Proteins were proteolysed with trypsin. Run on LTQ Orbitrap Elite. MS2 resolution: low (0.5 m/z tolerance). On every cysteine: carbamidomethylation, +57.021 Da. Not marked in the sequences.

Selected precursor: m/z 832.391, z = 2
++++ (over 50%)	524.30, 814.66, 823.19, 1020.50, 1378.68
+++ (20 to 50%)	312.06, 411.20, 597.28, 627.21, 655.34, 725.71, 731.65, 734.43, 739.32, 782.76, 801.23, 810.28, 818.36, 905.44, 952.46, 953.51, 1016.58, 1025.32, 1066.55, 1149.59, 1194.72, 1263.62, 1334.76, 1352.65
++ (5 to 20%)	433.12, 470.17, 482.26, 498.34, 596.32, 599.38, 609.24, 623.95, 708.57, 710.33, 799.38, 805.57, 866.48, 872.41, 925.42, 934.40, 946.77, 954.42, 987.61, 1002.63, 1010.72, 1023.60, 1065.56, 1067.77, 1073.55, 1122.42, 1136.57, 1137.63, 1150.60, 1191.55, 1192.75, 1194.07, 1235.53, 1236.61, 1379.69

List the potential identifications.
VSVDNEDSYMLVMR(+6.02)
Match confidence: firm

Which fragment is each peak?
* 312.06 = y(2)
* 411.20 = y(3)
* 524.30 = y(4)
* 655.34 = y(5)
* 818.36 = y(6)
* 905.44 = y(7)
* 1020.50 = y(8)
* 1149.59 = y(9)
* 1263.62 = y(10)
* 1378.68 = y(11)
* 739.32 = y(12) 2+
* 782.76 = y(13) 2+
* 1352.65 = b(12)
* 498.34 = b(5)-NH3
* 627.21 = b(6)-NH3
* 1122.42 = b(10)-H2O
* 1235.53 = b(11)-H2O
* 823.19 = precursor-H2O 2+
* 1150.60 = y(9) isotope
* 1236.61 = b(11)-H2O isotope
* 1379.69 = y(11) isotope

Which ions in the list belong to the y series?
y2, y3, y4, y5, y6, y7, y8, y9, y10, y11, y12 and y13.

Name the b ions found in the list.
b12.

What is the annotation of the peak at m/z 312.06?
The ion y(2) accounts for m/z 312.06: the last 2 residues (MR), charge 1+.